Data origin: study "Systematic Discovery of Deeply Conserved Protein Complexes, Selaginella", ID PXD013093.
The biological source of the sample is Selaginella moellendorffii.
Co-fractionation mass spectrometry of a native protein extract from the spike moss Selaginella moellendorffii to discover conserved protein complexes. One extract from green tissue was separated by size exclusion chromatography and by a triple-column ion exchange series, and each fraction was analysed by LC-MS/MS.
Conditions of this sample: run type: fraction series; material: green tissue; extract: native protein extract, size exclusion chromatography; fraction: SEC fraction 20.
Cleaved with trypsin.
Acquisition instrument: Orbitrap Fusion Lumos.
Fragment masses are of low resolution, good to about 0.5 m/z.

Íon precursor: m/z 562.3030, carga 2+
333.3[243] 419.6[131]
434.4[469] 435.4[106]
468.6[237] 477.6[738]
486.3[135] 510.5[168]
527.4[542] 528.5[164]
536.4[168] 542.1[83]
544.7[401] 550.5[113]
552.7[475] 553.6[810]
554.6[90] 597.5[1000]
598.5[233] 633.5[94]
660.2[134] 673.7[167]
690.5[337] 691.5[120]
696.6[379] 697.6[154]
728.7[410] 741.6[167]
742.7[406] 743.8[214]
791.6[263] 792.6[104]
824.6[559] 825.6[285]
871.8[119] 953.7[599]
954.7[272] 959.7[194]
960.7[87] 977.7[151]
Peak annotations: y3 333.3; y4 434.4; y4 isotope 435.4; y8++ 477.6; b5-NH3 510.5; b5 527.4; b5 isotope 528.5; precursor-H2O++ 553.6; y5 597.5; y5 isotope 598.5; b6 690.5; b6 isotope 691.5; y6 696.6; y6 isotope 697.6; b7 791.6; b7 isotope 792.6; y7 824.6; y7 isotope 825.6; y8 953.7; y8 isotope 954.7; b9-H2O 959.7; b9-H2O isotope 960.7; b9 977.7
Peptide call: GIEQVYTSVK
Certainty: 0.99
PTMs: none
Formula: C50H82N12O17
Theoretical neutral mass: 1122.5921 Da
Error: -0.6 ppm
Share of listed intensity explained: 69%
Bonds covered: 7 of 9
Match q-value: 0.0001
From protein: AMP-dependent synthetase/ligase domain-containing protein (SELMODRAFT_95195, D8RIP9)
Residues: 240-249
Precursor neutral mass: 1122.591 Da
Order not shown by the fragments: G1-I2, S8-V9